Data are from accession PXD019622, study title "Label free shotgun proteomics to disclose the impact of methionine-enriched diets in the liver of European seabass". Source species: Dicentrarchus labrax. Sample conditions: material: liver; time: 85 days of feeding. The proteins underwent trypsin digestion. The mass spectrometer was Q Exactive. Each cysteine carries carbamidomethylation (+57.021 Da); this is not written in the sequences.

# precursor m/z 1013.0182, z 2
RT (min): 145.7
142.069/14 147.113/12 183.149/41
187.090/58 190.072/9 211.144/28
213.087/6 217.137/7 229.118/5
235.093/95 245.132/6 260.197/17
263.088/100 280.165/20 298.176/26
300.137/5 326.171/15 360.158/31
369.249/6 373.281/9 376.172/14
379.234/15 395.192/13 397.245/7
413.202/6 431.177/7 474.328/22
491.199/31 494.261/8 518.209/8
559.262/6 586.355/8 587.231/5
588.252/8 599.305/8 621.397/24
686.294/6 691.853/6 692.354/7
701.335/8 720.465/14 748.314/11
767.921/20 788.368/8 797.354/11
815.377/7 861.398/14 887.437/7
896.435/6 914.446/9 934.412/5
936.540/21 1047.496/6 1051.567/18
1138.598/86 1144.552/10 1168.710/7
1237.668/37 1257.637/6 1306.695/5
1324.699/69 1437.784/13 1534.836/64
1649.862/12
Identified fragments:
* 263.088 = b2
* 235.093 = a2
* 1138.598 = y10
* 1324.699 = y12
* 1534.836 = y14
* 183.149 = PL-CO internal
* 1237.668 = y11
* 491.199 = b4
* 360.158 = MLD internal
* 211.144 = PL internal
* 298.176 = PLS internal
* 621.397 = y5
* 474.328 = y4
* 936.540 = y8
* 280.165 = PLS-H2O internal
* 767.921 = y14++
* 1051.567 = y9
* 260.197 = y2
* 326.171 = LDP internal
* 376.172 = b3
* 720.465 = y6
* 1437.784 = y13
* 1649.862 = y15
* 147.113 = y1
* 373.281 = y3
* 701.335 = b6
* 788.368 = b7
* 588.252 = b5
* 599.305 = PLSVSD internal
* 887.437 = b8
* 397.245 = PLSV internal
* 217.137 = ML-CO internal
* 431.177 = DSEV internal
* 213.087 = DP internal
* 413.202 = DPLS internal
* 245.132 = ML internal
* 229.118 = LD internal
* 1306.695 = y12-H2O
Candidates:
1. MMLDPLSVSDSEVFTIIK (99%)
Modified residues: none; Formula: C90H149N19O29S2; Theoretical neutral mass: 2024.0210 Da; Bond coverage: 15 of 17; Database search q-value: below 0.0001